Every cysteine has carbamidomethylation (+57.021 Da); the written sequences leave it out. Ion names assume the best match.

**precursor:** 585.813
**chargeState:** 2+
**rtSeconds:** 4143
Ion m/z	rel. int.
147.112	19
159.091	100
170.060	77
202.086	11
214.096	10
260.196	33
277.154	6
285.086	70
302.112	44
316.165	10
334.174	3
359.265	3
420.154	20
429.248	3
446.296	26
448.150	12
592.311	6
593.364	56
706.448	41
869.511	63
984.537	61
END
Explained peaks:
- Imm-W, 159.09
- y7+, 869.51
- y8+, 984.54
- y5+, 593.36
- b2+, 302.11
- y6+, 706.45
- y2+, 260.20
- y4+, 446.30
- y1+, 147.11
- int(FSV-H2O), 316.17
- int(YL), 277.15
- int(FSV), 334.17
- y3+, 359.27
Candidates:
- WDYLFSVIK (confidence 99%)
Chemical formula: C59H83N11O14
Calculated monoisotopic mass: 1169.6121 Da
Share of listed intensity explained: 69%
Bonds covered: 8 of 8
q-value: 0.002

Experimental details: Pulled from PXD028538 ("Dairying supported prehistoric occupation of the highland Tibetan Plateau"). Conditions of this sample: extract: SP3 protein extraction, tryptic peptides. Digestion protease: trypsin. Measured on Q Exactive.